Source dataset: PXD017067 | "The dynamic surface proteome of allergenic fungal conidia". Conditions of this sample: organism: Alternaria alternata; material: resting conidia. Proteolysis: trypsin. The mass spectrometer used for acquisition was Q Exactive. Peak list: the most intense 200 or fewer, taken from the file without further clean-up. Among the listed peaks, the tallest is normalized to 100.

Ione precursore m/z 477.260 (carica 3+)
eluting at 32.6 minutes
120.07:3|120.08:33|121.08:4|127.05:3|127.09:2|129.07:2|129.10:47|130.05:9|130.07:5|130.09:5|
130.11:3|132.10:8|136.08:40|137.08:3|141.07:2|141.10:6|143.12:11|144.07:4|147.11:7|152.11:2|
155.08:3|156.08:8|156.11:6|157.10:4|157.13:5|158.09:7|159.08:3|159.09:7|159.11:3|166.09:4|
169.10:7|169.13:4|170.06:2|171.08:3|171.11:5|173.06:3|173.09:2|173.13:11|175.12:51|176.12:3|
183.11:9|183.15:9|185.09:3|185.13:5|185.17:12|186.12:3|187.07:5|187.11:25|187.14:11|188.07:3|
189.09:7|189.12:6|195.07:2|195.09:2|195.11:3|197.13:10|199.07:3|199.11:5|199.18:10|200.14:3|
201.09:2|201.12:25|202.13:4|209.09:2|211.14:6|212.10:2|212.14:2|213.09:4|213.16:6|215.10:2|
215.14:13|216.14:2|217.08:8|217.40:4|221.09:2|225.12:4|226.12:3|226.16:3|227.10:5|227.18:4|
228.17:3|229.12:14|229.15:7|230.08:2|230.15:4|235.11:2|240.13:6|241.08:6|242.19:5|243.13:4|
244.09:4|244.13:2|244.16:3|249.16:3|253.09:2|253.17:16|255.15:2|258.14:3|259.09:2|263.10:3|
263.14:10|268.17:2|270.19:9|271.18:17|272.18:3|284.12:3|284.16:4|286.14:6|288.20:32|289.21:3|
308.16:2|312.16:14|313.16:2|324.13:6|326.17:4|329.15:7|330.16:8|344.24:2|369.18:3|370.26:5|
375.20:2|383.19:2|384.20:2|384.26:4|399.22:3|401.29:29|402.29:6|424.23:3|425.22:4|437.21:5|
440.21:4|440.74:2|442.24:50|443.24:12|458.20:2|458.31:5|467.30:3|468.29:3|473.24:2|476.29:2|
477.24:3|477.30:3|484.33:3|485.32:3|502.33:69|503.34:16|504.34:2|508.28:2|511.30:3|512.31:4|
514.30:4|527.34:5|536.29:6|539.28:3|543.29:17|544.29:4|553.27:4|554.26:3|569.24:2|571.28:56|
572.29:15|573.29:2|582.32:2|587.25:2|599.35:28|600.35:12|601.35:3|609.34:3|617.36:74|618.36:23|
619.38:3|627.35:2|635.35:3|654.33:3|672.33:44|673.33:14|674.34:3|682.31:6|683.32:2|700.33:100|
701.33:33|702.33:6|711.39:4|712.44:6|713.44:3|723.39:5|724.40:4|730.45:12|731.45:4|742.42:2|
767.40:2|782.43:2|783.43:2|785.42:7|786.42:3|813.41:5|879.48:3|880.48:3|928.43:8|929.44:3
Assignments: 175.12 [y1+], 288.20 [y2+], 401.29 [y3+], 502.33 [y4+], 617.36 [y5+], 730.45 [y6+], 270.19 [b2+], 442.24 [b4+], 571.28 [b5+], 700.33 [b6+], 813.41 [b7+], 928.43 [b8+], 158.09 [y1-NH3+], 271.18 [y2-NH3+], 384.26 [y3-NH3+], 484.33 [y4-H2O+], 599.35 [y5-H2O+], 712.44 [y6-H2O+], 253.17 [b2-NH3+], 127.09 [b2-NH3++], 424.23 [b4-H2O+], 425.22 [b4-NH3+], 553.27 [b5-H2O+], 554.26 [b5-NH3+], 682.31 [b6-H2O+], 543.29 [a5+], 672.33 [a6+], 785.42 [a7+], 173.06 [int(GD)], 187.14 [int(TL-CO)], 189.09 [int(DT-CO)], 197.13 [int(TL-H2O)], 199.07 [int(DT-H2O)], 199.18 [int(LI-CO)], 201.12 [int(LD-CO)], 215.14 [int(TL)], 217.08 [int(DT)], 225.12 [int(EL-H2O)], 227.18 [int(LI)], 229.12 [int(LD)], 241.08 [int(EE-H2O)], 243.13 [int(EL)], 259.09 [int(EE)], 312.16 [int(LDT-H2O)], 330.16 [int(LDT)], 458.20 [int(RGDE)], 176.12 [y1+ M+1], 202.13 [int(LD-CO) M+1], 216.14 [int(TL) M+1], 272.18 [y2-NH3+ M+1], 289.21 [y2+ M+1], 402.29 [y3+ M+1], 443.24 [b4+ M+1], 503.34 [y4+ M+1], 504.34 [y4+ M+2], 544.29 [a5+ M+1], 572.29 [b5+ M+1], 573.29 [b5+ M+2], 600.35 [y5-H2O+ M+1], 618.36 [y5+ M+1], 673.33 [a6+ M+1], 674.34 [a6+ M+2], 683.32 [b6-H2O+ M+1], 701.33 [b6+ M+1], 702.33 [b6+ M+2], 713.44 [y6-H2O+ M+1], 731.45 [y6+ M+1], 786.42 [a7+ M+1], 929.44 [b8+ M+1]
Interpretation: IRGDEELDTLIR (0.99)
Calculated monoisotopic mass: 1428.7573 Da; Share of listed intensity explained: 61%; Neutral mass: 1428.758 Da; Peptide ends: one end was not made by the enzyme; Order not shown by the fragments: I1-R2, G3-D4